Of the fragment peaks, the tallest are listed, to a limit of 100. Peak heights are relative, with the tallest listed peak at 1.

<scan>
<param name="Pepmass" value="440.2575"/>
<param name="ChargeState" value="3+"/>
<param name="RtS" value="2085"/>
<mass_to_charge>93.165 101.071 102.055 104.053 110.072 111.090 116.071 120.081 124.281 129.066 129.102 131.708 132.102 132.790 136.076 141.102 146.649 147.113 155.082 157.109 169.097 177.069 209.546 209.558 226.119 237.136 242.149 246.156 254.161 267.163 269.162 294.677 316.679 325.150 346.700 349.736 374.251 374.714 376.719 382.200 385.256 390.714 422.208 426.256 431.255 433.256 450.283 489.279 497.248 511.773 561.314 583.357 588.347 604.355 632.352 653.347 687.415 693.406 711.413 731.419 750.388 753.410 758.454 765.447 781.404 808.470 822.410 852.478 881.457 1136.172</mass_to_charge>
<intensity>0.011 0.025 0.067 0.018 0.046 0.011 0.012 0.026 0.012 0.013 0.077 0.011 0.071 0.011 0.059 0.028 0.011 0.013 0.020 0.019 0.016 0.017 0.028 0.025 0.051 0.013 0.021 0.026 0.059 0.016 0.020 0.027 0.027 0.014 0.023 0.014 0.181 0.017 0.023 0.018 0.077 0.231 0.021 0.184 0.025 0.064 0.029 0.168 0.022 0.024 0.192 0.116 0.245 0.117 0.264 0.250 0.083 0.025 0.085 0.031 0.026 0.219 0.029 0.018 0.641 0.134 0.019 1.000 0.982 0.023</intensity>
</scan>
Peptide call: RLYQAVVDARK
Estimated confidence: near certain, 99%
Formula: C58H99N19O16
Bonds covered: 7 of 10
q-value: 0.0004
Protein match: DmX-like protein 2 (DMXL2, Q8TDJ6)
Position in protein: 791-801
Fragment ions:
101.07	imm Q
129.10	y1-H2O
136.08	imm Y
147.11	y1
294.68	y5 2+
316.68	b5 2+
374.25	y3
433.26	b3
489.28	y4
561.31	b4
588.35	y5
604.36	a5
632.35	b5
687.42	y6
731.42	b6
758.45	y7

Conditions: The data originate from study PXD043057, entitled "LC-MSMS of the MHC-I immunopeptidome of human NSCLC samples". Taxonomy: Homo sapiens. Conditions of this sample: material: lung tumor tissue; clinical group: non-small cell lung carcinoma; extract: MHC class I immunoprecipitation (W6/32), eluted peptides. Protease digestion: not performed. The instrument in this experiment was orbitrap.